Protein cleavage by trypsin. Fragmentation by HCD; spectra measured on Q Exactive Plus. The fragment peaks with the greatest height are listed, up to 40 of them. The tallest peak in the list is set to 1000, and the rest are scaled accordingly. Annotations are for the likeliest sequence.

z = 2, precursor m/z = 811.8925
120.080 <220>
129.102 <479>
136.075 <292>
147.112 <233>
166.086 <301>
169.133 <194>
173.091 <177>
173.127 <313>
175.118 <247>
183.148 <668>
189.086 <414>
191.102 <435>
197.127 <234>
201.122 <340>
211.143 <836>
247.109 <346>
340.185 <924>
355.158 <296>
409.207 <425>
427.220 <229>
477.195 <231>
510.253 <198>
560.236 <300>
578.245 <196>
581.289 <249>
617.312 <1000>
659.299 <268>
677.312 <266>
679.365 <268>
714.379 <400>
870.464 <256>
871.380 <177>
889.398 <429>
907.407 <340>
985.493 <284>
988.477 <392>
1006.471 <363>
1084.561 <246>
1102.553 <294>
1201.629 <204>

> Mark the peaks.
136.075 → imm(Y)
175.118 → y1
247.109 → b2
427.220 → y8-NH3²⁺
714.379 → y6
870.464 → y8
985.493 → y9
1084.561 → y10

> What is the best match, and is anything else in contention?
VM[+15.9949]YEVDGVPEELAR
Match confidence: secure

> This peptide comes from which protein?
Large ribosomal subunit protein uL16 (rplP, Q9KNZ1), residues 101 to 114.